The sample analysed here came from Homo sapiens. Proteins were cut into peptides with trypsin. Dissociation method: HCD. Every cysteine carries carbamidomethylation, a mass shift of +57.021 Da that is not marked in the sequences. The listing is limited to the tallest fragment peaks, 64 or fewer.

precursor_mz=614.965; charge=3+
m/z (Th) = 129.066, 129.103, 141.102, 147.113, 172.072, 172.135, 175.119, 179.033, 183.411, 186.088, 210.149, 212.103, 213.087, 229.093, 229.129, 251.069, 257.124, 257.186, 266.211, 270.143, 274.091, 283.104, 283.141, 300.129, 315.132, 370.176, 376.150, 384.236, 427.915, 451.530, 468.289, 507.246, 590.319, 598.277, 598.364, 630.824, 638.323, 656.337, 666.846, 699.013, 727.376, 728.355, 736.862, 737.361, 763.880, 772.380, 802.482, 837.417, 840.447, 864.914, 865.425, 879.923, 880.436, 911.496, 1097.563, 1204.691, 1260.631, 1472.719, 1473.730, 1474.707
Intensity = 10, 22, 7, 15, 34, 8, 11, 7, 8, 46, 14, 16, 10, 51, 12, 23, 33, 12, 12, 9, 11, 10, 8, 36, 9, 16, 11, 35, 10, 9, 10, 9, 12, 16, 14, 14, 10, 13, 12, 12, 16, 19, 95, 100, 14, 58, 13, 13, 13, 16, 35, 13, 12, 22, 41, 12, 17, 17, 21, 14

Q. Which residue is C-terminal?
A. K (lysine).

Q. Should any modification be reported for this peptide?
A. Yes; carbamylation on the N-terminus.

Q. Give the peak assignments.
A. 129.07: int. GA | 129.10: y1-H2O | 147.11: y1 | 172.07: b2 | 186.09: int. GGA | 213.09: int. PD | 229.09: b3 | 257.12: int. GGAA | 300.13: b4 | 376.15: int. PDY | 630.82: y10(2+) | 638.32: y5-H2O | 656.34: y5 | 727.38: y6 | 728.36: y12-NH3(2+) | 736.86: y12(2+) | 737.36: y12(2+) 13C | 772.38: y13(2+) | 840.45: y7 | 864.91: y16(2+) | 911.50: y8 | 1097.56: y9 | 1260.63: y10 | 1472.72: y12 | 1473.73: y12 13C

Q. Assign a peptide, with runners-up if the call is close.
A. [Carbamyl]-AGGAAPDYWALAHKEDK
Match confidence: very high
Close rivals: none close

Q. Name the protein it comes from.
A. IQ motif and SEC7 domain-containing protein 1 (IQSEC1, Q6DN90), residues 336 to 352.

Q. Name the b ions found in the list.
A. b2, b3 and b4.

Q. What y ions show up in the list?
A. y1, y5, y6, y7, y8, y9, y10, y12, y13 and y16.

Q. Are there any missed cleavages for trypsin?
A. 1, after K14.